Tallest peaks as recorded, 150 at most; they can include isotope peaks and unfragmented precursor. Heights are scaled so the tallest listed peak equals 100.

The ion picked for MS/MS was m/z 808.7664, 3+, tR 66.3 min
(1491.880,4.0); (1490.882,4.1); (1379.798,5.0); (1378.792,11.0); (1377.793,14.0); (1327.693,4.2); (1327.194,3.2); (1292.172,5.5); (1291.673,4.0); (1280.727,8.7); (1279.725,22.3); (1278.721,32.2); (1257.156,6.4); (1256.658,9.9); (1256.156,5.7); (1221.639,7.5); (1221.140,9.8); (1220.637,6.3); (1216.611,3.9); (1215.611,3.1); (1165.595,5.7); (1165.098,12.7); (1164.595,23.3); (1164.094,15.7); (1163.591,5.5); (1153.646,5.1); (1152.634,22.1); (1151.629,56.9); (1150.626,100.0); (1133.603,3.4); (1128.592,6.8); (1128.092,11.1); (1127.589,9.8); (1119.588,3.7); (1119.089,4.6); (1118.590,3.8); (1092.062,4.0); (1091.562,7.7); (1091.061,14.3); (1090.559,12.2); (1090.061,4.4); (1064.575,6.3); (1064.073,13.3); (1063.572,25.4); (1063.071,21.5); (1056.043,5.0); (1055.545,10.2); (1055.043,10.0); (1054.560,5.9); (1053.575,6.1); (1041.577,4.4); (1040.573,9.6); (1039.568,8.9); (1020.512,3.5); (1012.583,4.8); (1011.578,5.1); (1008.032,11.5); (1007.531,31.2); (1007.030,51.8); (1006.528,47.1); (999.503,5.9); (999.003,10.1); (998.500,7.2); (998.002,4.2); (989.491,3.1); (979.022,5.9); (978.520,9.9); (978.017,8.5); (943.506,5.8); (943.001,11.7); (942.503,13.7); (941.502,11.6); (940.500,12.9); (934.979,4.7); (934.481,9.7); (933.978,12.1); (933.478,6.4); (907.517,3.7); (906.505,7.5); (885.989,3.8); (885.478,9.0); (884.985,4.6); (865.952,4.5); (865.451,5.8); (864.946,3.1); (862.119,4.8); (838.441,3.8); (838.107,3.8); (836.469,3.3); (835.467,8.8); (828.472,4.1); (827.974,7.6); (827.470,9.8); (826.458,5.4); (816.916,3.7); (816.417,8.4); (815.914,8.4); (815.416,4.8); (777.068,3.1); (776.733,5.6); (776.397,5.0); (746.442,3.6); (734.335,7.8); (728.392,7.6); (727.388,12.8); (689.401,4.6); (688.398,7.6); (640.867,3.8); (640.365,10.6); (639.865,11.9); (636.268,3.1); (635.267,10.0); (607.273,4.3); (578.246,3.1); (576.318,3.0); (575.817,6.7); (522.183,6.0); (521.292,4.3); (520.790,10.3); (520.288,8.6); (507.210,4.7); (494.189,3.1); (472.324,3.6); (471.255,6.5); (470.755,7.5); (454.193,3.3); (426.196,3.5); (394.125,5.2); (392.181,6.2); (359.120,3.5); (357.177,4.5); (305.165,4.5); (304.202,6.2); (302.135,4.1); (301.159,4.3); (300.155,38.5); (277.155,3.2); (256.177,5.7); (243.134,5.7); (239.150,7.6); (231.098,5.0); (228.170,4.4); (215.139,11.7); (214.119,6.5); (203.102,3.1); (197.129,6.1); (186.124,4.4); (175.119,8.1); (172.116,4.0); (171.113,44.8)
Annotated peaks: b2+ at 171.113, b2+ isotope at 172.116, y1+ at 175.119, int. LE-CO at 215.139, int. VK at 228.170, int. LE at 243.134, int. YL at 277.155, b3+ at 300.155, b3+ isotope at 301.159, int. LGAD at 357.177, int. GADD at 359.120, int. DYL at 392.181, int. DDY at 394.125, y4+ at 472.324, int. DDYL at 507.210, y10++ at 575.817, y10++ isotope at 576.318, y11++ at 639.865, y11++ isotope at 640.365, y11++ 2nd isotope at 640.867, y6+ at 688.398, y6+ isotope at 689.401, y14++ at 827.470, y14++ isotope at 827.974, y14++ 2nd isotope at 828.472, y7+ at 835.467, y7+ isotope at 836.469, y15++ at 884.985, y8+ at 906.505, y8+ isotope at 907.517, y16-NH3++ at 933.978, y16-NH3++ isotope at 934.481, y16-NH3++ 2nd isotope at 934.979, y16++ at 942.503, y16++ isotope at 943.001, y16++ 2nd isotope at 943.506, y17++ at 978.017, y17++ isotope at 978.520, y17++ 2nd isotope at 979.022, y18++ at 1006.528, y18++ isotope at 1007.030, y18++ 2nd isotope at 1007.531, y18++ 3rd isotope at 1008.032, y9+ at 1053.575, y19-NH3++ at 1054.560, y19++ at 1063.071, y19++ isotope at 1063.572, y19++ 2nd isotope at 1064.073, y19++ 3rd isotope at 1064.575, b20++ at 1090.061, y20-H2O++ at 1118.590, y20-H2O++ isotope at 1119.089, y20-H2O++ 2nd isotope at 1119.588, y20++ at 1127.589, y20++ isotope at 1128.092, y20++ 2nd isotope at 1128.592, y10-NH3+ at 1133.603, y10+ at 1150.626, y10+ isotope at 1151.629, y10+ 2nd isotope at 1152.634, y10+ 3rd isotope at 1153.646, b12-H2O+ at 1256.658, y11+ at 1278.721, y11+ isotope at 1279.725, y11+ 2nd isotope at 1280.727, y12+ at 1377.793, y12+ isotope at 1378.792, y12+ 2nd isotope at 1379.798, y13+ at 1490.882, y13+ isotope at 1491.880
Plausible peptides: {"GLELGADDYLVKPFAFSELLAR": "99%"}
Monoisotopic mass: 2423.2737 Da
From protein: Response regulator (copR, Q0JZ56)
Residues: 90-111
Protein's organism: Cupriavidus necator
Neutral mass: 2423.277 Da

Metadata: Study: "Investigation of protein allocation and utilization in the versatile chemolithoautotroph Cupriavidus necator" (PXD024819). The sample was obtained from Cupriavidus necator H16. Experimental condition: strain: H16 (DSM 428); genome: GCA_000009285.2; material: whole cells; setting: chemostat steady state; medium: minimal medium, ammonium limitation (fructose carbon source); dilution rate: 0.20 per hour. Enzyme used for proteolysis: trypsin. The instrument in this experiment was Q Exactive HF; ions were fragmented by HCD.